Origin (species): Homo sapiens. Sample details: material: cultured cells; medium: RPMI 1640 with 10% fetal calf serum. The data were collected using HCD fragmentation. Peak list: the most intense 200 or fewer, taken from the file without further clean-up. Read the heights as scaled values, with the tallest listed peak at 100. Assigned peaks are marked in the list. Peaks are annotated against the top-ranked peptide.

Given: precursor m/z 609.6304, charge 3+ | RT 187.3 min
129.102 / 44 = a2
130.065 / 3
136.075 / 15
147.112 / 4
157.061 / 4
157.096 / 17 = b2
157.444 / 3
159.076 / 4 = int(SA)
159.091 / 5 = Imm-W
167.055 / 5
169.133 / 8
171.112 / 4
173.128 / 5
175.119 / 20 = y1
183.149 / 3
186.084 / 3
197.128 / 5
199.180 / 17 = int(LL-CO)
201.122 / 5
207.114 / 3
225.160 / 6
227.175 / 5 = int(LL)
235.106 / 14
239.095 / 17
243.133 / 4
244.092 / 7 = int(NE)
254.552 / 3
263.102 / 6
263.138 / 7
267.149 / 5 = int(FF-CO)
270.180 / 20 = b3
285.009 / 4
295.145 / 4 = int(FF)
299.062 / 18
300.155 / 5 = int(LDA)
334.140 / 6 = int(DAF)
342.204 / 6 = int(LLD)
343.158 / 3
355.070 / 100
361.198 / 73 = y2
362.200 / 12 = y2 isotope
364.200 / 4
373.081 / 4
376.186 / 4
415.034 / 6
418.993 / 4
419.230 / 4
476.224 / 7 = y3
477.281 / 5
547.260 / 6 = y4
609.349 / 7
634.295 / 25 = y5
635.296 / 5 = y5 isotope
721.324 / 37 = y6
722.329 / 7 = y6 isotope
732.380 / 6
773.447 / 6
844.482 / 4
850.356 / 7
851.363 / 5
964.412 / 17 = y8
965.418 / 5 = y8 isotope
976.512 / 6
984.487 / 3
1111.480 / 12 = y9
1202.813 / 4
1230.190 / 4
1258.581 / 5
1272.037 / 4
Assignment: GVLLDAFFNESSADWR
Chance of being right: 99%
Also possible: nothing close
Precursor error: +3.2 ppm
Bonds covered: 10 of 15
Source protein: Fatty acid synthase (FASN, P49327)
Location: 1793-1808
Species: Homo sapiens
Observed mass: 1825.869 Da